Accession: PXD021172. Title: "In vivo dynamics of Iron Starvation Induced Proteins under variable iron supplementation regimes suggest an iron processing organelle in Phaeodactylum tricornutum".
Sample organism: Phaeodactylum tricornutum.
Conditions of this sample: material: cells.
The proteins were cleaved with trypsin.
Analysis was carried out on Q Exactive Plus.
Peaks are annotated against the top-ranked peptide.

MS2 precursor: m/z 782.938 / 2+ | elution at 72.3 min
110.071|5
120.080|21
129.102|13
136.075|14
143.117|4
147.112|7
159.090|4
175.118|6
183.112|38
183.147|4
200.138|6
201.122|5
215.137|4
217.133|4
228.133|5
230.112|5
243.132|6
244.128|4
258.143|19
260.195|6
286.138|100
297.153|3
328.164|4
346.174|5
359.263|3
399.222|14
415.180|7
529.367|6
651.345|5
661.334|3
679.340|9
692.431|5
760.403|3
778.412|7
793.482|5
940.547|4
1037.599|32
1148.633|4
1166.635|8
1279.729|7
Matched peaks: 120.08 -> imm. F | 129.10 -> y1-H2O | 136.08 -> imm. Y | 143.12 -> a1 | 147.11 -> y1 | 215.14 -> int(IE-CO) | 243.13 -> int(IE) | 258.14 -> a2 | 260.20 -> y2 | 286.14 -> b2 | 328.16 -> int(PFT-H2O) | 346.17 -> int(PFT) | 359.26 -> y3 | 399.22 -> b3 | 529.37 -> y5 | 679.34 -> int(PFTYGL) | 692.43 -> y6 | 793.48 -> y7 | 940.55 -> y8 | 1037.60 -> y9 | 1148.63 -> y10-H2O | 1166.64 -> y10 | 1279.73 -> y11
Candidates, best first:
- [Carbamidomethyl]-LDIEPFTYGLVLK: 55%
- LD[Carbamidomethyl]IEPFTYGLVLK: 15%
- anything else: 30%
The fragments leave the site open.
Precursor neutral mass: 1563.861 Da